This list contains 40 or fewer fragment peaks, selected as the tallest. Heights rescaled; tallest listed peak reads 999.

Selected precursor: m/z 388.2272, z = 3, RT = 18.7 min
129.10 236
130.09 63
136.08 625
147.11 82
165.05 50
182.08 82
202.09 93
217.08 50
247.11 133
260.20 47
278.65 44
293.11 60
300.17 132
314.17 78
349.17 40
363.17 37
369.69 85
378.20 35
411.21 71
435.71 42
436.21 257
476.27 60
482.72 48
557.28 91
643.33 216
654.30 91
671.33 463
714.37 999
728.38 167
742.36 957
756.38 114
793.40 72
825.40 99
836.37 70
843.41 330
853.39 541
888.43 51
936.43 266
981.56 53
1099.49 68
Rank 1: KLKSTESELK - fairly confident, 90%
PTMs: none | Elemental formula: C50H91N13O18 | Calculated mass: 1161.6605 Da | Precursor mass error: -0.6 ppm | Intensity explained: 8% | Bonds covered: 4 of 9 | Protein's organism: Homo sapiens | Precursor neutral mass: 1161.660 Da | Order taken from the database: K1-K3, S4-E6, S7-E8
Explained peaks:
mz,ion
129.10,y1-H2O+
130.09,y1-NH3+
147.11,y1+
260.20,y2+
476.27,y4+
793.40,y7+

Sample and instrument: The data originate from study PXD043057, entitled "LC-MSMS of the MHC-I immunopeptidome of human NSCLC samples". The sample material stems from Homo sapiens. Sample details: material: lung tumor tissue; clinical group: non-small cell lung carcinoma; extract: MHC class I immunoprecipitation (W6/32), eluted peptides. Undigested sample; no protease applied. Source instrument: orbitrap.